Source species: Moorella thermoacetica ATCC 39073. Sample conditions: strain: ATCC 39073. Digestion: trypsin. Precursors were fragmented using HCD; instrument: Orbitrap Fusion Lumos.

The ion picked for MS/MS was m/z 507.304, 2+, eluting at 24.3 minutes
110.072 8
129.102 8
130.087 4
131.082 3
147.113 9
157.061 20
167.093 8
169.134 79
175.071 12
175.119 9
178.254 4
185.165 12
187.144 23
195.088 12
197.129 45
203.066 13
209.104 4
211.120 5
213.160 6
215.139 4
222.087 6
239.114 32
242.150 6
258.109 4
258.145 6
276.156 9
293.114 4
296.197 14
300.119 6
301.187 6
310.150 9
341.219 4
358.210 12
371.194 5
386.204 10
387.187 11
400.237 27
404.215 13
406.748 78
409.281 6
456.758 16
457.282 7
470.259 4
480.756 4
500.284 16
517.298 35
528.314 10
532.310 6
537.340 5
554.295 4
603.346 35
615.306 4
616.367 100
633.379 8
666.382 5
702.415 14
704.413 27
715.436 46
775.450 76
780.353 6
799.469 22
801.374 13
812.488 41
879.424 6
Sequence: TLPVASAQVK
Est. probability: 99%
PTMs: none; Calculated mass: 1012.5917 Da; Intensity explained: 19%; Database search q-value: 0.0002; Neutral mass: 1012.593 Da
Fragment matches:
147.113 → y1
532.310 → y5
603.346 → y6
702.415 → y7
799.469 → y8
400.237 → y8++
215.139 → b2
129.102 → y1-H2O
130.087 → y1-NH3
258.145 → y5-NH3++
197.129 → b2-H2O
187.144 → a2